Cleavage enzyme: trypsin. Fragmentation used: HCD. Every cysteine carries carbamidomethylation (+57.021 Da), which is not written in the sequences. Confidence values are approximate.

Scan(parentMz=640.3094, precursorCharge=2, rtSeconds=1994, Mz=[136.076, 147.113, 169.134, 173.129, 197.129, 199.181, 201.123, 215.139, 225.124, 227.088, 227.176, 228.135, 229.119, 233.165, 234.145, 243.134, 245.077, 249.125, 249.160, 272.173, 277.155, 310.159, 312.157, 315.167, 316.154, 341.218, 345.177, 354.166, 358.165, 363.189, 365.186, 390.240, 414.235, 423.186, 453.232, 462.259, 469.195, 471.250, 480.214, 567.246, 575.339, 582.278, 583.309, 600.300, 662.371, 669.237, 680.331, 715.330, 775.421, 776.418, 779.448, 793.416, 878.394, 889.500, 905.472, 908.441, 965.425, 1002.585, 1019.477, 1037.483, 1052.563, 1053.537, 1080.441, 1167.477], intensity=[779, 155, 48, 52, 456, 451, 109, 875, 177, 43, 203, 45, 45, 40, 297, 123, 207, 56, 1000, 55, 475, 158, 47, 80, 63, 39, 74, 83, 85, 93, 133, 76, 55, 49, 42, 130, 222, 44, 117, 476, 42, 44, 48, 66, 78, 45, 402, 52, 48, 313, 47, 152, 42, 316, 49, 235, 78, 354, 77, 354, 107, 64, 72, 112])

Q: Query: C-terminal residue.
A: Lysine, symbol K.

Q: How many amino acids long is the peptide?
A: 11 residues.

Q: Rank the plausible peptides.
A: EIEDLLSDMSK
How sure: 99%

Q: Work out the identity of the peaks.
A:
147.113	y1
234.145	y2
365.186	y3
480.214	y4
567.246	y5
680.331	y6
793.416	y7
908.441	y8
1037.483	y9
243.134	b2
1019.477	y9-H2O
225.124	b2-H2O
354.166	b3-H2O
469.195	b4-H2O
582.278	b5-H2O
215.139	a2
358.165	IED internal
471.250	IEDL internal
Probable second peptide in the scan: YIILNSIVESK [z=2] - b2 277.155, y3 363.189, b3 390.240, y4 462.259, y5 575.339, y6 662.371, y7 776.418, y8 889.500, y9 1002.585